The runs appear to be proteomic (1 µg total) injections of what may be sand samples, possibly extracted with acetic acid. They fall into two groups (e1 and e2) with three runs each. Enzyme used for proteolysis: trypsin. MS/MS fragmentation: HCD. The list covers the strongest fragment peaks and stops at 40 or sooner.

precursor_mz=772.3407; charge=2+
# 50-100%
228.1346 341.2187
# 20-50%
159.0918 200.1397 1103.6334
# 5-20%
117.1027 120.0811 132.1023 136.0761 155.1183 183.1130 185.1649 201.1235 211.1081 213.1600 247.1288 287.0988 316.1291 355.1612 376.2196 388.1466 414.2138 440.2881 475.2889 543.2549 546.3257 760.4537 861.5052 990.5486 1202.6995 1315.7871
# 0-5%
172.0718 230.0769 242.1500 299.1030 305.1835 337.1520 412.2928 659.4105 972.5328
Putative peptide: NIWEYGDFTGNDI [90%]
Modifications: none | Error: +2.7 ppm | Matched intensity: 51% | Residues whose order the peaks leave open: N1-I2, Y5-N11
Fragment assignments: 228.1346: b2, 200.1397: a2, 159.0918: W immonium, 120.0811: F immonium, 211.1081: b2-NH3, 316.1291: internal-WE, 414.2138: b3, 247.1288: y2, 543.2549: b4, 388.1466: internal-TGND, 136.0761: Y immonium, 287.0988: internal-GND, 132.1023: y1, 172.0718: internal-GN, 230.0769: internal-ND
Probable co-eluting peptide: VQLVIETTLAVAGTK (2+, m/z 771.96): 305.1835: y3, 341.2187: b3, 376.2196: y4, 440.2881: b4, 475.2889: y5, 546.3257: y6, 659.4105: y7, 760.4537: y8, 861.5052: y9, 990.5486: y10, 1103.6334: y11, 1202.6995: y12, 1315.7871: y13